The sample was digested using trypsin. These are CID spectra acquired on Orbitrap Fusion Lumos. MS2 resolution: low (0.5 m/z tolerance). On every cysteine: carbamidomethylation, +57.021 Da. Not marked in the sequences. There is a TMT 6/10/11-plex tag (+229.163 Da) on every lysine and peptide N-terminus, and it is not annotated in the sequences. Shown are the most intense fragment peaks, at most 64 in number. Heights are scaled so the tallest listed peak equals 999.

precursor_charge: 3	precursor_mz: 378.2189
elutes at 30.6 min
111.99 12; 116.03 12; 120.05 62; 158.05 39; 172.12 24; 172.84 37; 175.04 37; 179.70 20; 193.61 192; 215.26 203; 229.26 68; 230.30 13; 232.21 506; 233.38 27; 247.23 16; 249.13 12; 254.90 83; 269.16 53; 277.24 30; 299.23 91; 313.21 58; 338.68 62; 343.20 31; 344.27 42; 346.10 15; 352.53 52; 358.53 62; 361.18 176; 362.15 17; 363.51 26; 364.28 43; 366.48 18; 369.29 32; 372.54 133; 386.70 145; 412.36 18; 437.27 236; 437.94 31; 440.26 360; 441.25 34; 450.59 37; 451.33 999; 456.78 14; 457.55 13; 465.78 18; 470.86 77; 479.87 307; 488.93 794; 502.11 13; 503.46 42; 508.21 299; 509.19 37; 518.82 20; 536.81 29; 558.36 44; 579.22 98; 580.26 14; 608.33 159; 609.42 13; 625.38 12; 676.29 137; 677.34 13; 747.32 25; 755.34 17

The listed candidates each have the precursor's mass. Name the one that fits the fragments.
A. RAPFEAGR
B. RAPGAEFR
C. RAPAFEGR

The answer is RAPAFEGR, option C.

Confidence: firm
Fragment assignments: 175.04 = y1 | 232.21 = y2 | 361.18 = y3 | 508.21 = y4 | 254.90 = y4++ | 579.22 = y5 | 676.29 = y6 | 338.68 = y6++ | 747.32 = y7 | 193.61 = b1++ | 229.26 = b2++ | 625.38 = b4 | 313.21 = b4++ | 386.70 = b5++ | 451.33 = b6++ | 479.87 = b7++ | 158.05 = y1-NH3 | 343.20 = y3-H2O | 440.26 = b2-NH3 | 608.33 = b4-NH3 | 372.54 = prec-H2O+++ | 120.05 = imm F | 362.15 = y3 isotope | 441.25 = b2-NH3 isotope | 509.19 = y4 isotope | 580.26 = y5 isotope | 609.42 = b4-NH3 isotope | 677.34 = y6 isotope